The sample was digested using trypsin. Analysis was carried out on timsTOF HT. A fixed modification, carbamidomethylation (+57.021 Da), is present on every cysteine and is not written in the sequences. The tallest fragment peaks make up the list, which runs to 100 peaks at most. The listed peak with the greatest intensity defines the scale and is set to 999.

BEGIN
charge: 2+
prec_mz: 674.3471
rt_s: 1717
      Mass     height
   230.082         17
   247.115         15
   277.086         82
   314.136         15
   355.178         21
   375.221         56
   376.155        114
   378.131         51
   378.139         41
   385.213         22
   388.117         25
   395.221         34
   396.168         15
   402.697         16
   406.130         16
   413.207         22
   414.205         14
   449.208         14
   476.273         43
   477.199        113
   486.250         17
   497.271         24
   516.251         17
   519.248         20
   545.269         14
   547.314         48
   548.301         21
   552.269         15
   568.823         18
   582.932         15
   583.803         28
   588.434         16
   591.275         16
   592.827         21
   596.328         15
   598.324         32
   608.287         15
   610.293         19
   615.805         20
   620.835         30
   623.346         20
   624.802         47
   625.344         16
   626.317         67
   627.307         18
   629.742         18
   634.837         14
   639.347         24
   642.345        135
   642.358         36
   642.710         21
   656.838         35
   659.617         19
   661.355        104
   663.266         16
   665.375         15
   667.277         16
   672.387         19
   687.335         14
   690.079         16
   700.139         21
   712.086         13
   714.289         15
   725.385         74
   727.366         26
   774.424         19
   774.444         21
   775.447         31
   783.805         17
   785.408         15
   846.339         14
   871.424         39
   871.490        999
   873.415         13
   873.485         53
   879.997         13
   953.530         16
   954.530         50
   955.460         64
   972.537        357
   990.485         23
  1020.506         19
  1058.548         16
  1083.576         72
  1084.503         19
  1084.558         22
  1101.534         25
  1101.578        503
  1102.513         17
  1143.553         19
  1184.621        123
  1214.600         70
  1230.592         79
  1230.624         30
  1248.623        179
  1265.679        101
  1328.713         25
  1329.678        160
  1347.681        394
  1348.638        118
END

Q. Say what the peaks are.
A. y3 = 375.22 | y4 = 476.27 | y5 = 547.31 | y6 = 661.36 | y7 = 774.44 | y8 = 871.49 | y9 = 972.54 | y10 = 1101.58 | y11 = 1248.62 | y11^2 = 624.80 | b2 = 247.12 | b3 = 376.16 | b4 = 477.20 | b6 = 687.34 | b10 = 1102.51 | y9-18 = 954.53 | y10-18 = 1083.58 | y10-17 = 1084.56 | y11-64 = 1184.62 | y11-18 = 1230.59 | y11-18^2 = 615.81 | b4-64 = 413.21 | b9-18 = 955.46 | b10-18 = 1084.50 | a4 = 449.21 | p-64^2 = 642.35 | p = 1347.68 | int M[Oxidation]E = 277.09 | int M[Oxidation]ET = 378.13 | int PLNAT = 497.27 | int PLNATE = 626.32

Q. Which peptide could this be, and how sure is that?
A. VM[Oxidation]ETPLNATEVK (confidence 99%)

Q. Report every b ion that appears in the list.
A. b2, b3, b4, b6 and b10.